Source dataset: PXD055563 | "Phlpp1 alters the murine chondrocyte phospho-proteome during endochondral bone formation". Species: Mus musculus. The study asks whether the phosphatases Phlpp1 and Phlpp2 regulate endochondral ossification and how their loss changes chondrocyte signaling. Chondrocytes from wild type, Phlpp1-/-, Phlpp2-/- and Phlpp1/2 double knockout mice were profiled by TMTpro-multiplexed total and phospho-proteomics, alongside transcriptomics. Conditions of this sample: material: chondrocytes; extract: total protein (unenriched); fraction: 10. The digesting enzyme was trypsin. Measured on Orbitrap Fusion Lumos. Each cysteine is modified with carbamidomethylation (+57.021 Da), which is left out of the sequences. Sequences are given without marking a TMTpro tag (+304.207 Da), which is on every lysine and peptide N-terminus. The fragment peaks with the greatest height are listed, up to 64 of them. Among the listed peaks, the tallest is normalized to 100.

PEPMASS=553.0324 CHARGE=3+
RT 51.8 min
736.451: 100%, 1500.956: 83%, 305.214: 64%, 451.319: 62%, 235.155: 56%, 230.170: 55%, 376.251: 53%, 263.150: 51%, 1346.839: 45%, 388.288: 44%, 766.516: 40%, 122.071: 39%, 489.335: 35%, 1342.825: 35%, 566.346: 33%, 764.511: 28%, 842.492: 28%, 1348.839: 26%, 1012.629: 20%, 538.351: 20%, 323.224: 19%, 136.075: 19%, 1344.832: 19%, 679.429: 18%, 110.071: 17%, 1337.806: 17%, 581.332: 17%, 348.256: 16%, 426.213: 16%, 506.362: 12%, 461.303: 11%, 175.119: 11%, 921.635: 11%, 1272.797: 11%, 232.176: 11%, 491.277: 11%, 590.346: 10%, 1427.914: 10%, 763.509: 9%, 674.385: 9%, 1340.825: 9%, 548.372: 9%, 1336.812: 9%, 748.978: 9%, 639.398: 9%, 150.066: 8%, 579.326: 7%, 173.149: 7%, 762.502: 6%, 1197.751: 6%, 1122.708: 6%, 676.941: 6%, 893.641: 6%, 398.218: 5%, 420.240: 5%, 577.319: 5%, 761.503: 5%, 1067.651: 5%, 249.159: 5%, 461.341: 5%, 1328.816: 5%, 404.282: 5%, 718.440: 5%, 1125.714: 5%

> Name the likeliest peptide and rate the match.
1. AIKPTSK 99%

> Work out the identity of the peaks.
451.319: y1
538.351: y2
639.398: y3
736.451: y4
376.251: b1
489.335: b2
921.635: b3
718.440: y4-H2O
348.256: a1
461.341: a2
893.641: a3
305.214: intact tag

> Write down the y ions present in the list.
y1, y2, y3 and y4.

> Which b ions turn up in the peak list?
b1, b2 and b3.

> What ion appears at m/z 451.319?
m/z: 451.319 | Ion: y1 | Description: the last residue (K), charge 1+